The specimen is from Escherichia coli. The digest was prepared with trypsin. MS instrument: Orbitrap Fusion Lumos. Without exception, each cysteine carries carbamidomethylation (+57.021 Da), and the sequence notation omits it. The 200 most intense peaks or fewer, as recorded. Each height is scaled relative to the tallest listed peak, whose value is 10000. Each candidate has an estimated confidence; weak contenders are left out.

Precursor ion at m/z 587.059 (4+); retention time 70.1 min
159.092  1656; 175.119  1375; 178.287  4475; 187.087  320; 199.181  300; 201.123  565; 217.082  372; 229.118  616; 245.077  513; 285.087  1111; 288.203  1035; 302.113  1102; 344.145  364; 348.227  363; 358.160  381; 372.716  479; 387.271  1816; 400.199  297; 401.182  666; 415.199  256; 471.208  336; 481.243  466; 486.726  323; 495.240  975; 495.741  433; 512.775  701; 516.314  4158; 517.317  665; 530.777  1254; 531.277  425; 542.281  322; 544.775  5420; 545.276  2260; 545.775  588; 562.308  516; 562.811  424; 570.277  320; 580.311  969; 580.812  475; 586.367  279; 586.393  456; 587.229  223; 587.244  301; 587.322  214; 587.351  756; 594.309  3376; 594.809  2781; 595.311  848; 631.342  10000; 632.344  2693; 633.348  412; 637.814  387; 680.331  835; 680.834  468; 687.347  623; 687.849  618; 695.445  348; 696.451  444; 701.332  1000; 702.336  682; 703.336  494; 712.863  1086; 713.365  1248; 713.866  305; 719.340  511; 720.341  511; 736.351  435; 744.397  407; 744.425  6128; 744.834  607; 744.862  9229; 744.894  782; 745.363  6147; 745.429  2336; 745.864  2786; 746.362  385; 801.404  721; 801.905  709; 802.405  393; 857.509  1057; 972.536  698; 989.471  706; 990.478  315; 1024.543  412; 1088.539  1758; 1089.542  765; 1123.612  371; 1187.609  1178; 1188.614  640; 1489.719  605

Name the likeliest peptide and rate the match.
KM[+15.9949]VEREEAVVWDILDEVIR
Chance of being right: 99%

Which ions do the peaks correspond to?
y1+ = 175.119, y2+ = 288.203, y3+ = 387.271, y4+ = 516.314, y5+ = 631.342, y6+ = 744.425, y6++ = 372.716, y7+ = 857.509, y8+ = 972.536, b8+ = 989.471, b8++ = 495.240, b9+ = 1088.539, b9++ = 544.775, b10+ = 1187.609, b10++ = 594.309, b11++ = 687.347, b12++ = 744.862, b13++ = 801.404, b8-NH3++ = 486.726, b9-CH4SO+ = 1024.543, b10-CH4SO+ = 1123.612, b12-NH3++ = 736.351, int VE-CO = 201.123, int DE-CO = 217.082, int VE = 229.118, int DE = 245.077, int WD = 302.113, int DEV = 344.145, int LDE = 358.160, int VWD = 401.182, int WDI = 415.199, immonium W = 159.092, b8++ iso1 = 495.741, y4+ iso1 = 517.317, b9++ iso1 = 545.276, b9++ iso2 = 545.775, b10++ iso1 = 594.809, b10++ iso2 = 595.311, y5+ iso1 = 632.344, y5+ iso2 = 633.348, b11++ iso1 = 687.849, b12++ iso1 = 745.363, b12++ iso2 = 745.864, b12++ iso3 = 746.362, b13++ iso1 = 801.905, b13++ iso2 = 802.405, b8+ iso1 = 990.478, b9+ iso1 = 1089.542, b10+ iso1 = 1188.614

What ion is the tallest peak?
Ion: y5+. m/z: 631.342. Corresponds to the last 5 residues (DEVIR), charge 1+.

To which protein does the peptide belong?
DNA-directed RNA polymerase subunit beta' (rpoC, P0A8T8), residues 399 to 417.